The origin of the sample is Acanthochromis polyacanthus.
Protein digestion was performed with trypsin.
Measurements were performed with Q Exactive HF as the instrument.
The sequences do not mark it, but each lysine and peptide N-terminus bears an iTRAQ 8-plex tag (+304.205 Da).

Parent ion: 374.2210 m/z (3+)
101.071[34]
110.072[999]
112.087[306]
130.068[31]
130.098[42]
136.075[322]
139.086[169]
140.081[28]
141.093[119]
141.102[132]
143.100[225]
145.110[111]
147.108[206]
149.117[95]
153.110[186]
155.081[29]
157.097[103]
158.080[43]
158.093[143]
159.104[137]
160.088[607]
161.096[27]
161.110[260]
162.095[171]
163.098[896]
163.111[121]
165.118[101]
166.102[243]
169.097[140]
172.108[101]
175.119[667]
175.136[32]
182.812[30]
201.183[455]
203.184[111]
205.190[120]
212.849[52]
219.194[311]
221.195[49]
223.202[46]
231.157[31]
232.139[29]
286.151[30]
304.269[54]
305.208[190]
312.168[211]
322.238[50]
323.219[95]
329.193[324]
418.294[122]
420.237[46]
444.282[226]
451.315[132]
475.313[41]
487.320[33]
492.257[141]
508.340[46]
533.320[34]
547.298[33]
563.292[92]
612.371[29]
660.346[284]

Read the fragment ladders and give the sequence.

Charge 3+ and m/z 374.2210 put the neutral mass of the precursor at 1119.641 Da.

With water plus a proton (19.018) as the starting point, the y ladder from the C-terminus reads:
y1 175.119: +156.101 = R
y2 232.139: +57.020 = G
y3 329.193: +97.054 = P
y4 492.257: +163.064 = Y
y5 563.292: +71.035 = A
y6 660.346: +97.054 = P
From the last y ion to the intact peptide (MH+): 460.30 = R with the terminal +304.21

RPAYPGR matches; calculated mass 1119.646 Da.

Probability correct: 0.99
Fragment assignments: 112.087: imm(R-NH3), 136.075: imm(Y), 158.093: y1-NH3, 175.119: y1, 232.139: y2, 312.168: y3-NH3, 329.193: y3, 492.257: y4, 563.292: y5, 612.371: b3-NH3, 660.346: y6